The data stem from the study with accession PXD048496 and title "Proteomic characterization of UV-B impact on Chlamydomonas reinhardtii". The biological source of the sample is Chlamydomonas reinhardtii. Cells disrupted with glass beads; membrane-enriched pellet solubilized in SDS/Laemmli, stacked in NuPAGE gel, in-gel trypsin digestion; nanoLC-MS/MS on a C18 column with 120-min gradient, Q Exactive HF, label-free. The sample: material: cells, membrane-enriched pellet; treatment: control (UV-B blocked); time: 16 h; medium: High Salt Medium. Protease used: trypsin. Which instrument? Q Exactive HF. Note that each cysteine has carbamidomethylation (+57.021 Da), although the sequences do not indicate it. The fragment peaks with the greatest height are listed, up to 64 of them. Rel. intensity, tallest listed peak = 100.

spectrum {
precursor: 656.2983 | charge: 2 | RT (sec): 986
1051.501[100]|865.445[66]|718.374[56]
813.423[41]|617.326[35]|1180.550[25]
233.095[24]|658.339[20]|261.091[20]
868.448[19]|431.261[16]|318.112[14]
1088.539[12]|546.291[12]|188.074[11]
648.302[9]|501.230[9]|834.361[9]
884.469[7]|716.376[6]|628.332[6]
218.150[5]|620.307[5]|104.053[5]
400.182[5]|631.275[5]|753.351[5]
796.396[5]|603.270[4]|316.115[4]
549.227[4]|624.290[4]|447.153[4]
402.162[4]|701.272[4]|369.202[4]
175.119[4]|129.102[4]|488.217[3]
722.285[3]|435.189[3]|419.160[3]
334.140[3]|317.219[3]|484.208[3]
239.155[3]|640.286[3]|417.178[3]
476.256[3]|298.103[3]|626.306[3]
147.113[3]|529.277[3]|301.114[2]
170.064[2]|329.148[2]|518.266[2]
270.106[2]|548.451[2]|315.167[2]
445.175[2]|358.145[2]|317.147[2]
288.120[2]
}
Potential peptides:
1. MEGEFTADNVAK (firm, 99%)
Mods: none
Error: +0.6 ppm
Bond coverage: 11 of 11
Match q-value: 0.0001
From protein: Protein disulfide-isomerase (PDI, O48949)
Protein positions: 356-367
Taxon: Chlamydomonas reinhardtii
Precursor neutral mass: 1310.582 Da
Order taken from the database: none
Peak labels: 147.11: y1, 218.15: y2, 317.22: y3, 431.26: y4, 546.29: y5, 617.33: y6, 718.37: y7, 865.45: y8, 1051.50: y10, 1180.55: y11, 261.09: b2, 318.11: b3, 447.15: b4, 129.10: y1-H2O, 233.10: a2, 419.16: a4, 270.11: int TAD-H2O, 288.12: int TAD, 298.10: int EGE-H2O, 301.11: int ADN, 316.12: int EGE, 329.15: int DNV, 334.14: int GEF, 400.18: int ADNV, 402.16: int TADN, 435.19: int GEFT, 104.05: M immonium